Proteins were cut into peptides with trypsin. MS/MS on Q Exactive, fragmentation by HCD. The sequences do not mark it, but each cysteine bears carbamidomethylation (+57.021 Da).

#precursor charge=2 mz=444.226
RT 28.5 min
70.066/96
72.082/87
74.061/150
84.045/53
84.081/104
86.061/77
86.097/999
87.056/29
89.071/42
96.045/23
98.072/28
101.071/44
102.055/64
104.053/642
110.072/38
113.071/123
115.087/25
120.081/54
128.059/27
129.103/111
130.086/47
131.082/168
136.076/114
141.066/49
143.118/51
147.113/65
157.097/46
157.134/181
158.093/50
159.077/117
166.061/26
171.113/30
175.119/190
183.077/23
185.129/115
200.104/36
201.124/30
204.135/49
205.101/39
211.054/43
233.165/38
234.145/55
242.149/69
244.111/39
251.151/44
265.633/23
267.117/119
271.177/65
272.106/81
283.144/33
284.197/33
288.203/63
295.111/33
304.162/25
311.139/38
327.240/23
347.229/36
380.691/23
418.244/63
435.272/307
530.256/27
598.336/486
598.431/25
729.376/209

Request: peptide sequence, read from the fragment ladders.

With a charge of 2+, the precursor at m/z 444.226 amounts to 886.437 Da as a neutral molecule.

y-ion ladder, read starting at the C-terminus, from H2O plus a proton (19.018):
y1 175.119: +156.101 = R
y2 288.203: +113.084 = L/I
y3 435.272: +147.069 = F
y4 598.336: +163.064 = Y
y5 729.376: +131.040 = M
What is left from the last y ion to MH+: 158.07 = a gap consistent with A + S, or G + T

The steps fix {158.07}MYFLR, where a mass stands for residues that they leave open. Each L may be isoleucine.

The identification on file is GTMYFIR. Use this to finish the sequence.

The gap of 158.07 is GT, calculated 158.069.
Peptide mass: 886.437 Da (calculated).

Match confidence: confident
Peak labels:
imm(L/I) 86.097
imm(M) 104.053
y4 598.336
y3 435.272
y5 729.376
y1 175.119
a2 131.082
imm(T) 74.061
internal MY-CO 267.117
b2 159.077
imm(Y) 136.076
b3-H2O 272.106
y2-NH3 271.177
y2 288.203
y3-NH3 418.244
imm(F) 120.081
y1-NH3 158.093
b2-H2O 141.066
internal YF 311.139
internal MY 295.111
internal YF-CO 283.144